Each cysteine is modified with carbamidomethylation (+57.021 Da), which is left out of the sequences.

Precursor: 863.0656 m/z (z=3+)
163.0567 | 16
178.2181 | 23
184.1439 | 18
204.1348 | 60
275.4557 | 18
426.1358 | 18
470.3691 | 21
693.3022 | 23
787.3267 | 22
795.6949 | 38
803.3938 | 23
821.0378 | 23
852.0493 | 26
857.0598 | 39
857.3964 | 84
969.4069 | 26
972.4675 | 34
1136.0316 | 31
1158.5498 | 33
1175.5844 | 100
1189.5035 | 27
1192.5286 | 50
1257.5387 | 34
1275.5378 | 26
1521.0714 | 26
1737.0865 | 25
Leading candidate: CRSGYYLSSNSHPLRTTCQDGK (confidence 60%)
Observed mass: 2586.175 Da
Peak identities:
163.0567 | 16 unassigned
178.2181 | 23 unassigned
184.1439 | 18 unassigned
204.1348 | 60 y2
275.4557 | 18 unassigned
426.1358 | 18 unassigned
470.3691 | 21 unassigned
693.3022 | 23 unassigned
787.3267 | 22 b6
795.6949 | 38 unassigned
803.3938 | 23 unassigned
821.0378 | 23 unassigned
852.0493 | 26 unassigned
857.0598 | 39 p-H2O+++
857.3964 | 84 p-NH3+++
969.4069 | 26 unassigned
972.4675 | 34 unassigned
1136.0316 | 31 y20++
1158.5498 | 33 y10-NH3
1175.5844 | 100 y10
1189.5035 | 27 unassigned
1192.5286 | 50 b20++
1257.5387 | 34 b11-H2O
1275.5378 | 26 b11
1521.0714 | 26 unassigned
1737.0865 | 25 unassigned

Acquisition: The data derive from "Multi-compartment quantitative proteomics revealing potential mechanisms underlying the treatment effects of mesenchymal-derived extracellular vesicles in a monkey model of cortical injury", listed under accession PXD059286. The material is from Macaca mulatta. Recorded for this sample: material: depleted plasma; health: cortical injury of primary motor cortex; time: 14 days after injury (before second infusion). Digestion: trypsin. Acquisition details: instrument Orbitrap Fusion Lumos, fragmentation HCD.